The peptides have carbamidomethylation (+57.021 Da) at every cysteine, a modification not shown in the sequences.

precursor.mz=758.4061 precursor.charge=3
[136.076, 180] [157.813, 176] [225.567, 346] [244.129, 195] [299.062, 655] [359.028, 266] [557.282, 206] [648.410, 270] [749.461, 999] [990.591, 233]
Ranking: {"SGVADMINLGPGNGGAITGALFLK": "60%"}
Observed mass: 2272.196 Da
Annotation:
y6	648.410
y7	749.461
y10	990.591
b3	244.129

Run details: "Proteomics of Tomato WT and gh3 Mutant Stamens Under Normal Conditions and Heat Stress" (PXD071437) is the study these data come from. Sample: Solanum lycopersicum. Experimental condition: strain: Micro-Tom; material: stamens from 10 mm floral buds. Digestion was done with trypsin. Spectra from Q Exactive.